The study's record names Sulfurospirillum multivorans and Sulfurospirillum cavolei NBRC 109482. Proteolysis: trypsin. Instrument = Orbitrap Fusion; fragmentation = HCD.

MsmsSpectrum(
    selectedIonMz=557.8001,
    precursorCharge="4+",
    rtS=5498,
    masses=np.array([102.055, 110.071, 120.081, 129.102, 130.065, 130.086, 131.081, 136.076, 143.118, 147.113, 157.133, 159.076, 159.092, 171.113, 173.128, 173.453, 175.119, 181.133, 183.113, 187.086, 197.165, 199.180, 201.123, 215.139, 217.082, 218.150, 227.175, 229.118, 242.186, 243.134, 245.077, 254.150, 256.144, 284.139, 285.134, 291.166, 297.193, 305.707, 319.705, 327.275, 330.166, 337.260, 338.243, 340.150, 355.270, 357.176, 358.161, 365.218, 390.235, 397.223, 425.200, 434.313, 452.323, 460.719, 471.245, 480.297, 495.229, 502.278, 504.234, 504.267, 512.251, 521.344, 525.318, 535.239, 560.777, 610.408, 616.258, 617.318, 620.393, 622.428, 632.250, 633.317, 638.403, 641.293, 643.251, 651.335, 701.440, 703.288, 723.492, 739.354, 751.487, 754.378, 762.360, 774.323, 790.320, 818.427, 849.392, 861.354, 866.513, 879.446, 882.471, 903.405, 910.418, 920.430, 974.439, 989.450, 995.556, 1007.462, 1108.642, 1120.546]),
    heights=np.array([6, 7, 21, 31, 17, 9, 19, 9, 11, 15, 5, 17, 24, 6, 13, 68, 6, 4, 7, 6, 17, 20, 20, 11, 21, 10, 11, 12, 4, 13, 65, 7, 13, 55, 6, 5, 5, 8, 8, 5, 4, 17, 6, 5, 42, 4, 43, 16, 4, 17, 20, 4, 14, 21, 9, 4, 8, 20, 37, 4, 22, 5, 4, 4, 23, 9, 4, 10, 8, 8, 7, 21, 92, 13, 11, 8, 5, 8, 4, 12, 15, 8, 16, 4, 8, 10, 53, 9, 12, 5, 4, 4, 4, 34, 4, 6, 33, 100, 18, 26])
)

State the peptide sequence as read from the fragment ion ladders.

Precursor m/z 557.8001, charge 4+, neutral mass 2227.171 Da.

y series, C-terminal residue first, counted from water plus a proton (19.018):
y1 147.113: +128.095 = K
y2 218.150: +71.037 = A
y3 365.218: +147.068 = F
y4 502.278: +137.060 = H
y5 633.317: +131.039 = M
y6 762.360: +129.043 = E
y7 849.392: +87.032 = S
y8 920.430: +71.038 = A
y9 1007.462: +87.032 = S
y10 1120.546: +113.084 = L/I
Step from the final y ion to the whole peptide (MH+): 1107.63 = an open gap

b ladder as read from the N-terminus, with a proton (1.007) as the base:
b2 242.186: +241.179 = a mass that would fit K + L/I
b3 355.270: +113.084 = L/I
b4 452.323: +97.053 = P
b5 638.403: +186.080 = W
b6 751.487: +113.084 = L/I
b7 866.513: +115.026 = D
b8 995.556: +129.043 = E
b9 1108.642: +113.086 = L/I

Reading, N- to C-terminus: {241.179}LPWLDELLSASEMHFAK (unresolved stretches are given as masses). Mass does not tell L from I, so L stands for either.

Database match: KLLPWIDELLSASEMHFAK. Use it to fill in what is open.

241.179 Da is KL, whose residues add up to 241.179.
The peptide's calculated mass is 2227.171 Da.

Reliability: confident
Peak assignments:
- immonium E, 102.055
- immonium H, 110.071
- immonium F, 120.081
- y1-H2O, 129.102
- y1-NH3, 130.086
- int(SA-CO), 131.081
- y1, 147.113
- int(SA), 159.076
- immonium W, 159.092
- y3(2+), 183.113
- int(LL-CO), 199.180
- y2-NH3, 201.123
- int(EL-CO), 215.139
- int(SE), 217.082
- y2, 218.150
- int(LL), 227.175
- int(ID), 229.118
- b2, 242.186
- int(EL), 243.134
- int(DE), 245.077
- int(PW-CO), 256.144
- int(PW), 284.139
- int(HF), 285.134
- b5(2+), 319.705
- a3, 327.275
- b3-H2O, 337.260
- b3-NH3, 338.243
- int(IDE-H2O), 340.150
- b3, 355.270
- int(IDE), 358.161
- y3, 365.218
- int(LPW), 397.223
- y7(2+), 425.200
- b4-H2O, 434.313
- b4, 452.323
- y8(2+), 460.719
- int(IDEL), 471.245
- y9-H2O(2+), 495.229
- y4, 502.278
- y9(2+), 504.234
- int(PWID), 512.251
- y10(2+), 560.777
- a5, 610.408
- y11(2+), 617.318
- b5-H2O, 620.393
- y5, 633.317
- b5, 638.403
- int(PWIDE), 641.293
- a6, 723.492
- y13(2+), 739.354
- b6, 751.487
- int(PWIDEL), 754.378
- y6, 762.360
- y7, 849.392
- b7, 866.513
- y8-NH3, 903.405
- y8, 920.430
- y9-H2O, 989.450
- b8, 995.556
- y9, 1007.462
- b9, 1108.642
- y10, 1120.546